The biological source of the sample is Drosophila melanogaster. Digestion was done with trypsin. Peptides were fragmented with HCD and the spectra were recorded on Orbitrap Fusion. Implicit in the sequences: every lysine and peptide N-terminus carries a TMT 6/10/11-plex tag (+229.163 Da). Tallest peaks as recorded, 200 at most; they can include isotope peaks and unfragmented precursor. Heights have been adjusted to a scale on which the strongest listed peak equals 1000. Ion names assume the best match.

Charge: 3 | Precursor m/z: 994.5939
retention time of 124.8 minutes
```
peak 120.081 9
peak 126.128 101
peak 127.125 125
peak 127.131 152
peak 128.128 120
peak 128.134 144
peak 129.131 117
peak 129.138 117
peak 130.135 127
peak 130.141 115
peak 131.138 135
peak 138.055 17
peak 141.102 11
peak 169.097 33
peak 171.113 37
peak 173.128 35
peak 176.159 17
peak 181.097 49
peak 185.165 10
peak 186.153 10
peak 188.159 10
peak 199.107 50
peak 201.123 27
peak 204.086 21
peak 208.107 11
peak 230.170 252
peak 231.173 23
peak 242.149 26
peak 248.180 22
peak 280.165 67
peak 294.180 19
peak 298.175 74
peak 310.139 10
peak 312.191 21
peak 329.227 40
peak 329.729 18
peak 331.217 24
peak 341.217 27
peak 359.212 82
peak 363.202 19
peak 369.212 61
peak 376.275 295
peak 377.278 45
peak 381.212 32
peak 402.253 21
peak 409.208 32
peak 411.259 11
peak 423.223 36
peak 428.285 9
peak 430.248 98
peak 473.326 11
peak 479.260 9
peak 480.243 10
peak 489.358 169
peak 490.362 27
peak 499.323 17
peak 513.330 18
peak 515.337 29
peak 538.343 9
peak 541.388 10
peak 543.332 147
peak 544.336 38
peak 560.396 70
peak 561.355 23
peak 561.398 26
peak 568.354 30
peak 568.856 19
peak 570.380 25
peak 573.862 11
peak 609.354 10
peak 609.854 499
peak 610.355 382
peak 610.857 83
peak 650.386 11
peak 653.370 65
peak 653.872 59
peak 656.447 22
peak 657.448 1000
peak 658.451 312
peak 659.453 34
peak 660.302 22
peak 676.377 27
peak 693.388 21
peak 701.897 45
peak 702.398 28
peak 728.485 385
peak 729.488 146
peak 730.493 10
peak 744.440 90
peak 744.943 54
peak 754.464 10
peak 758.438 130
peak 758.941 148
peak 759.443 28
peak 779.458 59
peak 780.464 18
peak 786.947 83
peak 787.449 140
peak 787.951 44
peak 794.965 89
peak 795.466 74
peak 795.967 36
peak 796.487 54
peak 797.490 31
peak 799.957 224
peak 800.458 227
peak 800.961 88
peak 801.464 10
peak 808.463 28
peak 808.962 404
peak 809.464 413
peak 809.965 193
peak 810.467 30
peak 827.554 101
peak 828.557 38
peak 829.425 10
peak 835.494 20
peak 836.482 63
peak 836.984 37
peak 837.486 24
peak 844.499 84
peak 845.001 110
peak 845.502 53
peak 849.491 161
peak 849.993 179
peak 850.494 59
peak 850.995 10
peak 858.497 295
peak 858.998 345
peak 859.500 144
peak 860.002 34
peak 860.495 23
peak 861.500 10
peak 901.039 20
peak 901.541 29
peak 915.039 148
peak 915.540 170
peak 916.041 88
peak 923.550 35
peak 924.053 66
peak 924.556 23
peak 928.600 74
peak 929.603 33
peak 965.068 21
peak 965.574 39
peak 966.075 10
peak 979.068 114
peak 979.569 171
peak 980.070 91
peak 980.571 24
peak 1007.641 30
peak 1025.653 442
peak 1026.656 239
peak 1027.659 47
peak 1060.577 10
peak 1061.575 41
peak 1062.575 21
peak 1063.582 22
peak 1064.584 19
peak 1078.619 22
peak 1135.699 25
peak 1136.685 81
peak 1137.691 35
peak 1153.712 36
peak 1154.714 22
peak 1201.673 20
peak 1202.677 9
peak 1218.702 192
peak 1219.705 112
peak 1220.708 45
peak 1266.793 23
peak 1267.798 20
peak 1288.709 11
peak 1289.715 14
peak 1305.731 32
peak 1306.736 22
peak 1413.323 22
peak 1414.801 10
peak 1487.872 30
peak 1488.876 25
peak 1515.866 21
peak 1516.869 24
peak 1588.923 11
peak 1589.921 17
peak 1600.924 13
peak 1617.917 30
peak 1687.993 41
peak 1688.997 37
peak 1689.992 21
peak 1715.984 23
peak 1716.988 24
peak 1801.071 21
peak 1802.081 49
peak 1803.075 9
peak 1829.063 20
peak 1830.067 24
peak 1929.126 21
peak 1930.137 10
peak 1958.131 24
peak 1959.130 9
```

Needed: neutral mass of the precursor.
It is 2980.760 Da, since (m/z − 1.00728) × 3 gives that value.

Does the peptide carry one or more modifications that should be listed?
No, there is none to report.

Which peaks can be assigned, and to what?
y1 (376.275) | y2 (489.358) | y3 (560.396) | y4 (657.448) | y4++ (329.227) | y5 (728.485) | y6 (827.554) | y7 (928.600) | y8 (1025.653) | y8++ (513.330) | y9 (1153.712) | y10 (1266.793) | b1 (359.212) | b2 (430.248) | b3 (543.332) | b5 (796.487) | b9 (1218.702) | b9++ (609.854) | b10 (1305.731) | b10++ (653.370) | b11++ (701.897) | b12 (1515.866) | b12++ (758.438) | b13++ (808.962) | b14 (1715.984) | b14++ (858.497) | b15 (1829.063) | b15++ (915.039) | b16++ (979.068) | y8-H2O (1007.641) | y9-H2O (1135.699) | y9-NH3 (1136.685) | y9-H2O++ (568.354) | b5-NH3 (779.458) | b9-NH3 (1201.673) | b10-NH3 (1288.709) | b11-NH3++ (693.388) | b13-H2O++ (799.957) | b14-H2O++ (849.491) | a1 (331.217) | a2 (402.253) | a3 (515.337) | a12 (1487.872) | a14 (1687.993) | a15 (1801.071) | int AP-CO (141.102) | int AP (169.097) | int VA (171.113) | int TV-CO (173.128) | int PT-H2O (181.097) | int PT (199.107) | int TV (201.123) | int IQ (242.149) | int SPL-H2O (280.165) | int PLT-H2O (294.180) | int SPL (298.175) | int PLT (312.191) | int VIQ (341.217) | int PTVA (369.212) | int PLTV (411.259) | int PPID (423.223) | int PRPPID (676.377) | cleaved tag (230.170) | reporter (126.128) | reporter (127.125) | reporter (127.131) | reporter (128.128) | reporter (128.134) | reporter (129.131) | reporter (129.138) | reporter (130.135) | reporter (130.141) | reporter (131.138) | cleaved tag M+1 (231.173) | y4++ M+1 (329.729) | y1 M+1 (377.278) | y2 M+1 (490.362) | b3 M+1 (544.336) | y3 M+1 (561.398) | y9-H2O++ M+1 (568.856) | b9++ M+1 (610.355) | b9++ M+2 (610.857) | b10++ M+1 (653.872) | y4 M+1 (658.451) | y4 M+2 (659.453) | b11++ M+1 (702.398) | y5 M+1 (729.488) | y5 M+2 (730.493) | b12++ M+1 (758.941) | b12++ M+2 (759.443) | b5-NH3 M+1 (780.464) | b5 M+1 (797.490) | b13-H2O++ M+1 (800.458) | b13-H2O++ M+2 (800.961) | b13-H2O++ M+3 (801.464) | b13++ M+1 (809.464) | b13++ M+2 (809.965) | b13++ M+3 (810.467) | y6 M+1 (828.557) | b14-H2O++ M+1 (849.993) | b14-H2O++ M+2 (850.494) | b14-H2O++ M+3 (850.995) | b14++ M+1 (858.998) | b14++ M+2 (859.500) | b14++ M+3 (860.002) | b15++ M+1 (915.540) | b15++ M+2 (916.041) | y7 M+1 (929.603) | b16++ M+1 (979.569) | b16++ M+2 (980.070) | b16++ M+3 (980.571) | y8 M+1 (1026.656) | y8 M+2 (1027.659) | y9-NH3 M+1 (1137.691) | y9 M+1 (1154.714) | b9-NH3 M+1 (1202.677) | b9 M+1 (1219.705) | b9 M+2 (1220.708) | y10 M+1 (1267.798) | b10-NH3 M+1 (1289.715) | b10 M+1 (1306.736) | a12 M+1 (1488.876) | b12 M+1 (1516.869) | a14 M+1 (1688.997) | a14 M+2 (1689.992) | b14 M+1 (1716.988) | b15 M+1 (1830.067)

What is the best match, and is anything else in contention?
- EALPRPPIDSPLTVIQPTVAPALK [very high, 99%]

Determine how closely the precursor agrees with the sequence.
Computed m/z 994.5983, giving -4.4 ppm error.

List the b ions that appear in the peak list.
b1, b2, b3, b5, b9, b10, b11, b12, b13, b14, b15 and b16.

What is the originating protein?
Cysteine and histidine-rich domain-containing protein morgana (mora, Q9VCC0), residues 93 to 116.